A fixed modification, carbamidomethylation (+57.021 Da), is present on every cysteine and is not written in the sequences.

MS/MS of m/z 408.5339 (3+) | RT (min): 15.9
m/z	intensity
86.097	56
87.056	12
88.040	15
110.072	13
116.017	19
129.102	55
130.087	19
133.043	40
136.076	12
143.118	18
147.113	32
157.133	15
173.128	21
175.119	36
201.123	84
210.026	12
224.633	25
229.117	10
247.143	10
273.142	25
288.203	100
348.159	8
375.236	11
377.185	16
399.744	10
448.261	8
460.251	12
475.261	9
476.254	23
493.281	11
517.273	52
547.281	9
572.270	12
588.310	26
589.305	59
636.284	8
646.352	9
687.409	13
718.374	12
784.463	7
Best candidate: KTM[+15.9949]VCAGGDIR - 99%
Modified residues: oxidation on M3
Formula: C48H86N16O17S2
Monoisotopic mass: 1222.5798 Da
Share of listed intensity explained: 42%
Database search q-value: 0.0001
Annotated peaks: 288.203 y2 | 86.097 imm(L/I) | 517.273 y5 | 133.043 imm(C(cam)) | 175.119 y1 | 588.310 y6 | 476.254 b4 | 377.185 b3 | 88.040 imm(D) | 460.251 y4 | 636.284 b5 | 448.261 a4 | 348.159 internal TM[+15.9949]V

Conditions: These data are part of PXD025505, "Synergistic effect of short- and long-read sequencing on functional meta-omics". Proteolytic enzyme: trypsin. Run on Q Exactive HF.